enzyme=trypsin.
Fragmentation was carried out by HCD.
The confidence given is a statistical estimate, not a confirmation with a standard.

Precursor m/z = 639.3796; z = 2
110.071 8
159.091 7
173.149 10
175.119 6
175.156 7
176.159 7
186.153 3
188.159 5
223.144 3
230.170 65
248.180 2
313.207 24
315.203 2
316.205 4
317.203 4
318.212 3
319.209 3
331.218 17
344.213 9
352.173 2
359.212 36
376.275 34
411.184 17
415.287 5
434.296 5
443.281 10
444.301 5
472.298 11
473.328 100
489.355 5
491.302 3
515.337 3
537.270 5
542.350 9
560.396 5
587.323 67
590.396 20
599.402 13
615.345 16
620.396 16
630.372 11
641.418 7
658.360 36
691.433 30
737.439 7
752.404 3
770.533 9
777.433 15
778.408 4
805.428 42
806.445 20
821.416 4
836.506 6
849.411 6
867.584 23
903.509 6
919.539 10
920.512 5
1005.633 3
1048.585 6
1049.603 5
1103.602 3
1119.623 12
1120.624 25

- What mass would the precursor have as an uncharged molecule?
  It is 1276.745 Da, since (m/z − 1.00728) × 2 gives that value.

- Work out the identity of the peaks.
  376.275 -> y1; 473.328 -> y2; 620.396 -> y3; 691.433 -> y4; 919.539 -> y6; 359.212 -> b1; 472.298 -> b2; 587.323 -> b3; 658.360 -> b4; 805.428 -> b5; 331.218 -> a1; 444.301 -> a2; 777.433 -> a5; 630.372 -> p-18(2+); 230.170 -> cleaved tag

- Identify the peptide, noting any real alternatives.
  (tmt)-ELDAFPK(tmt) - confident

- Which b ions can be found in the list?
  b1, b2, b3, b4 and b5.

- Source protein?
  Endoplasmic reticulum-Golgi intermediate compartment protein 2 (ERGIC2, Q96RQ1, Homo sapiens), residues 15 to 21 (not unique: other genes encoding it, 1).

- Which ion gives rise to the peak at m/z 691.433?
  m/z 691.433 corresponds to y4, i.e. the last 4 residues (AFPK), charge 1+.